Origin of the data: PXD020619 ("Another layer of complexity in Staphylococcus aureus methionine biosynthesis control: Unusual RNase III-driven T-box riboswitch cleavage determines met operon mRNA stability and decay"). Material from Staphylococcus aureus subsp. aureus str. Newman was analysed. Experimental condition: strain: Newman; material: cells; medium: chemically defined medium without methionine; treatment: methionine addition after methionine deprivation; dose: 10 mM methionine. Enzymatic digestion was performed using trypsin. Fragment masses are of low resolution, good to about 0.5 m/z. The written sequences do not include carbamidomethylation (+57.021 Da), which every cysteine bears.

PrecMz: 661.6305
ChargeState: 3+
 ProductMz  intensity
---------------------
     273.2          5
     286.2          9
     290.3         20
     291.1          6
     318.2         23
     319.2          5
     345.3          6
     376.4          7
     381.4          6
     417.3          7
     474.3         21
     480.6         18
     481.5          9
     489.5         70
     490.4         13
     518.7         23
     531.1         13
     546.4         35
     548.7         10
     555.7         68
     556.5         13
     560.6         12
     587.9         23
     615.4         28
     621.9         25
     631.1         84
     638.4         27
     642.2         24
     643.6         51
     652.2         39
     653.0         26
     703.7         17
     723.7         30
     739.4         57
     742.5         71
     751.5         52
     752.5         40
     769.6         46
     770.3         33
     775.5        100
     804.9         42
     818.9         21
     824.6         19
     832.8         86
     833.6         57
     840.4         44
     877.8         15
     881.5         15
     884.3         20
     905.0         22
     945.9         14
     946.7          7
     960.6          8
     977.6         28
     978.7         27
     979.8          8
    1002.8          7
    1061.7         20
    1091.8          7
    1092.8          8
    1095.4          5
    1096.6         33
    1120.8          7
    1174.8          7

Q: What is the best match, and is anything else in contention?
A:
  SSEAMAEDK[Label:13C(6)15N(2)]YTFDVDTR[Label:13C(6)15N(4)] | 99%

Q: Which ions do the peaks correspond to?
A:
y2	286.2
y5	615.4
y11++	703.7
y12++	739.4
y13++	804.9
y14++	840.4
y15++	905.0
b13++	742.5
b10++ or y14+++	560.6

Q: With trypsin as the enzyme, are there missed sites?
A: Zero.